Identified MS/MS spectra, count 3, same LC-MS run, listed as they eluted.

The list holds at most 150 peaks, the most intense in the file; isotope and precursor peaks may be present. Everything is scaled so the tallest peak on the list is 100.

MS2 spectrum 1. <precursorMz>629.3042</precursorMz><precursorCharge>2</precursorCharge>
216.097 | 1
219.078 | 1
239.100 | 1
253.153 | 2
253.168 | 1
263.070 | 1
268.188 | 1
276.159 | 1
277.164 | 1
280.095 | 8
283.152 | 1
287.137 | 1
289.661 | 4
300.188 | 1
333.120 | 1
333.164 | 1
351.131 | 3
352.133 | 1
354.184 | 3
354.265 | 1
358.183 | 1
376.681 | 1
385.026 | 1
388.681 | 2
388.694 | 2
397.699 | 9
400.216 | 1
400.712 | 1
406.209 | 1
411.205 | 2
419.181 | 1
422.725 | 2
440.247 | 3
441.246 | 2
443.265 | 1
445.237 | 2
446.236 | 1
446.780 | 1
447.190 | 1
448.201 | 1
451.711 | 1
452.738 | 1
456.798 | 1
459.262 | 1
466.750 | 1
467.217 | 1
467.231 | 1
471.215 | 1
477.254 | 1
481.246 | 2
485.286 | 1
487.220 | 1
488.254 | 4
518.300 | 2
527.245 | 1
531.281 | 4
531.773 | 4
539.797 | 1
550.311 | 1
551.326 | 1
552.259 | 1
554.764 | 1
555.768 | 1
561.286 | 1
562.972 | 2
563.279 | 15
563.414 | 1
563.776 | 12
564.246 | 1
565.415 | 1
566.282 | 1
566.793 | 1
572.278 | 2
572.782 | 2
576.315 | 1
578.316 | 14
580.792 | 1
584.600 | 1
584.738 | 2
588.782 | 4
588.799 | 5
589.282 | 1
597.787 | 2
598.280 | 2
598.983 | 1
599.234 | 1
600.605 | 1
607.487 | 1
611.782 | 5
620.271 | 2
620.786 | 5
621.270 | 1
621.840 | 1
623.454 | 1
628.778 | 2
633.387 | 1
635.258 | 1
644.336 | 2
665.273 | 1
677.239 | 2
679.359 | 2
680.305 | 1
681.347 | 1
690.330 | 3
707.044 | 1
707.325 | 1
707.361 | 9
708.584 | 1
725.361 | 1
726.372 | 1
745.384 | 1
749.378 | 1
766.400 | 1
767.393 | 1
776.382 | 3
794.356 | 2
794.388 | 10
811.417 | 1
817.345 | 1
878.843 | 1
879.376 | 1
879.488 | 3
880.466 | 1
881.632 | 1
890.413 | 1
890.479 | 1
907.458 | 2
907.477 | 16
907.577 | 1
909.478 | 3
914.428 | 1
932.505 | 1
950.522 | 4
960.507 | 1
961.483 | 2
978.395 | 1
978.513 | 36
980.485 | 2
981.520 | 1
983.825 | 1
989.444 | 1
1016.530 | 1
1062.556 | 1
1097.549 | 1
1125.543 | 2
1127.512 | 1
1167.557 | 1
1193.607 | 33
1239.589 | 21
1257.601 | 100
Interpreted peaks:
m/z 280.095: y2
m/z 351.131: y3
m/z 817.345: y7
m/z 578.316: b5
m/z 289.661: b5(2+)
m/z 707.361: b6
m/z 354.184: b6(2+)
m/z 794.388: b7
m/z 397.699: b7(2+)
m/z 907.477: b8
m/z 978.513: b9
m/z 1125.543: b10
m/z 563.279: b10(2+)
m/z 216.097: y2-64
m/z 263.070: y2-17
m/z 287.137: y3-64
m/z 333.120: y3-18
m/z 400.216: y4-64
m/z 447.190: y4-17
m/z 564.246: y10-17(2+)
m/z 253.168: b2-17
m/z 561.286: b5-17
m/z 690.330: b6-17
m/z 776.382: b7-18
m/z 388.694: b7-18(2+)
m/z 445.237: b8-18(2+)
m/z 960.507: b9-18
m/z 961.483: b9-17
m/z 481.246: b9-17(2+)
m/z 554.764: b10-17(2+)
m/z 679.359: a6
m/z 766.400: a7
m/z 950.522: a9
m/z 1097.549: a10
m/z 620.786: p-17(2+)
m/z 1257.601: p
m/z 352.133: y3 M+1
m/z 563.776: b10(2+) M+1
Proposed peptide: IRGNHESLAM(+15.99)N
Estimated confidence: high, 99%
Also possible: n/a

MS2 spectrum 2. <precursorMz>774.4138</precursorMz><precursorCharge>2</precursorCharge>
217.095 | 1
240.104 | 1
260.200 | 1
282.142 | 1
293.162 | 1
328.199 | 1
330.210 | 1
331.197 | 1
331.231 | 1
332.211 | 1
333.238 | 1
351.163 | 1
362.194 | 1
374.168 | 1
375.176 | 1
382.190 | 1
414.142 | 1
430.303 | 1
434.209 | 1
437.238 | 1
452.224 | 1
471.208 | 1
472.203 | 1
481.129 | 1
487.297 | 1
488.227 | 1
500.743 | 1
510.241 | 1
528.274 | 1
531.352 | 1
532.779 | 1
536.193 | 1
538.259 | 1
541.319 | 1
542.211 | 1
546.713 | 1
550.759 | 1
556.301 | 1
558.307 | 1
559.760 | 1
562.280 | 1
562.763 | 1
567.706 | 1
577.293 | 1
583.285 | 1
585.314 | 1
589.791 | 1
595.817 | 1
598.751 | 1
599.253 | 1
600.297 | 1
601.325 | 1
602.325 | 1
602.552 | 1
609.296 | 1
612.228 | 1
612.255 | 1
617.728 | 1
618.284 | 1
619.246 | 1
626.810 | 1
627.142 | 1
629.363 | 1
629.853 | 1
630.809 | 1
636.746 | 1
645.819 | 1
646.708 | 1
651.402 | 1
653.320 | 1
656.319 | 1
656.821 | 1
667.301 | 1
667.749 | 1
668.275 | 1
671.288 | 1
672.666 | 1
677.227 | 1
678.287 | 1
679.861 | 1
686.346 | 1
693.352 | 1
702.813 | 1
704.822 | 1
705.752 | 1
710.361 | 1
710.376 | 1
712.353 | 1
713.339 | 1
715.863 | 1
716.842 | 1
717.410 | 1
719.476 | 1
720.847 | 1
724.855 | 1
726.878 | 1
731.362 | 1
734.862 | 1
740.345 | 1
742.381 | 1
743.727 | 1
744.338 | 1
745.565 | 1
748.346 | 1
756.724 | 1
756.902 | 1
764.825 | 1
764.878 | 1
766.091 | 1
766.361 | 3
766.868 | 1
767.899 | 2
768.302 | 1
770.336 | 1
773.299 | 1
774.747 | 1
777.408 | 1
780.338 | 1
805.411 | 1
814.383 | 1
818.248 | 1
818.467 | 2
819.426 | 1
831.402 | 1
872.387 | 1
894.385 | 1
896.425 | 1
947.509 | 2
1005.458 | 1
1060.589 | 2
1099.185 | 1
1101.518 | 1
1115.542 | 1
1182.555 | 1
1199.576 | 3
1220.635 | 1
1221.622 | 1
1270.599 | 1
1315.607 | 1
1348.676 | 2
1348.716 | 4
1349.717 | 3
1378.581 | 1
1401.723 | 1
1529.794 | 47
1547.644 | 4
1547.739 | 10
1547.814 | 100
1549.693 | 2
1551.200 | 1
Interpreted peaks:
m/z 260.200: y2
m/z 331.231: y3
m/z 430.303: y4
m/z 531.352: y5
m/z 717.410: y7
m/z 818.467: y8
m/z 947.509: y9
m/z 1060.589: y10
m/z 1220.635: y11
m/z 1348.716: y12
m/z 710.376: y13(2+)
m/z 328.199: b3
m/z 488.227: b4
m/z 601.325: b5
m/z 831.402: b7
m/z 559.760: b10(2+)
m/z 609.296: b11(2+)
m/z 1401.723: b13
m/z 471.208: b4-17
m/z 712.353: b6-18
m/z 713.339: b6-17
m/z 814.383: b7-17
m/z 550.759: b10-18(2+)
m/z 1199.576: b11-18
m/z 600.297: b11-18(2+)
m/z 1270.599: b12-18
m/z 1547.814: p
m/z 1349.717: y12 M+1
Proposed peptide: QAKC(+57.02)LETGETVAIK
Estimated confidence: fairly high, 90%
Also possible: n/a

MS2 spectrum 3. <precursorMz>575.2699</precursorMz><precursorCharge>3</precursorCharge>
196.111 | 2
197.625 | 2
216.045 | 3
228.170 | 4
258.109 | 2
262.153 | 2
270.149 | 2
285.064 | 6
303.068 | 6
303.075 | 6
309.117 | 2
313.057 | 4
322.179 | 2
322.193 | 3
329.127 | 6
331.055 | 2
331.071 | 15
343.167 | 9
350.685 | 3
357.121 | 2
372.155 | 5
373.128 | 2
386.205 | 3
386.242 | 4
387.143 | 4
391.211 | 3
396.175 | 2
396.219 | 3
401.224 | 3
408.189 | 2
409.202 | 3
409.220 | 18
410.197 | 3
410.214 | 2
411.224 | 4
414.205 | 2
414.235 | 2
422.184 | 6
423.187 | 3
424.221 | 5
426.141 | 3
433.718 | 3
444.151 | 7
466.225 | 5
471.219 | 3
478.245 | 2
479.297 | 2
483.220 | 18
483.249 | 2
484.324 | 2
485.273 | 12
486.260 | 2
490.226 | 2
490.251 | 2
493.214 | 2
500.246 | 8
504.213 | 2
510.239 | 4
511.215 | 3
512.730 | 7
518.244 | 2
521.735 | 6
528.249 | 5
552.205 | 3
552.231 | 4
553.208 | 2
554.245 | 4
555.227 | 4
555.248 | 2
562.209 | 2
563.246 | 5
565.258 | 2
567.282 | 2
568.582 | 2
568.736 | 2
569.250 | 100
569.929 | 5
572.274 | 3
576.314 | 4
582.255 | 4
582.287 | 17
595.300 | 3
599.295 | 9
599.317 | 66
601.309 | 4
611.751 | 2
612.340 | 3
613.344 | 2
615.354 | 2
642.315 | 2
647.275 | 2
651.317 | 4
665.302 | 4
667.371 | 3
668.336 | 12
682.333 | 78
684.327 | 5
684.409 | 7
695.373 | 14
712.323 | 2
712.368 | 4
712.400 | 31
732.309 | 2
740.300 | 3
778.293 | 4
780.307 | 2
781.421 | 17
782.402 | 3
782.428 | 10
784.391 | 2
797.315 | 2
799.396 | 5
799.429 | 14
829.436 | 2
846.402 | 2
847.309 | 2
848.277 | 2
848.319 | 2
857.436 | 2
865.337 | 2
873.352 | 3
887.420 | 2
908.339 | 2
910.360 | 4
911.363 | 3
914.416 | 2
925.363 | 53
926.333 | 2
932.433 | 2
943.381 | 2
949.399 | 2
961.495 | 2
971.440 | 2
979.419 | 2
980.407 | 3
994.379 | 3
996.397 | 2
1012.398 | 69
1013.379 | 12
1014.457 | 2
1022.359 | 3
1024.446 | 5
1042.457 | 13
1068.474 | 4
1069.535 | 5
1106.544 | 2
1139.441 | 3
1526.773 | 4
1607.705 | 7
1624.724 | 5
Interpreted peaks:
m/z 409.220: y3
m/z 569.250: y4
m/z 682.333: y5
m/z 925.363: y6
m/z 1012.398: y7
m/z 563.246: y8(2+)
m/z 1624.724: y13
m/z 228.170: b2
m/z 414.235: b4
m/z 485.273: b5
m/z 599.317: b6
m/z 712.400: b7
m/z 799.429: b8
m/z 1042.457: b9
m/z 521.735: b9(2+)
m/z 391.211: y3-18
m/z 196.111: y3-18(2+)
m/z 665.302: y5-17
m/z 908.339: y6-17
m/z 994.379: y7-18
m/z 554.245: y8-18(2+)
m/z 611.751: y9-17(2+)
m/z 647.275: y10-17(2+)
m/z 740.300: y12-17(2+)
m/z 1607.705: y13-17
m/z 582.287: b6-17
m/z 695.373: b7-17
m/z 781.421: b8-18
m/z 782.402: b8-17
m/z 1024.446: b9-18
m/z 512.730: b9-18(2+)
m/z 386.242: a4
m/z 684.409: a7
m/z 258.109: internal GEA
m/z 303.075: internal SY(+79.97)-28
m/z 313.057: internal SY(+79.97)-18
m/z 329.127: internal Y(+79.97)I-28
m/z 331.071: internal SY(+79.97)
m/z 357.121: internal Y(+79.97)I
m/z 372.155: internal GEAN
m/z 386.205: internal KGEA
m/z 426.141: internal ISY(+79.97)-18
m/z 444.151: internal ISY(+79.97)
m/z 782.428: b8-18 M+1
Proposed peptide: VKGEANISY(+79.97)IC(+57.02)SRF
Estimated confidence: high, 99%
Also possible: n/a

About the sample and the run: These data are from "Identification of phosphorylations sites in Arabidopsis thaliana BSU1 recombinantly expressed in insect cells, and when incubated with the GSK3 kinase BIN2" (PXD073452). The sample comes from Arabidopsis thaliana. The study maps in vitro phosphorylation sites of the Arabidopsis phosphatase BSU1 (Kelch domain, phosphatase domain and full-length protein) expressed in baculovirus-infected insect cells. The proteins were analysed alone (control) or after incubation with the GSK3 kinase BIN2 expressed in E. coli, with ATP and MgCl2. Digestion of the proteins employed chymotrypsin.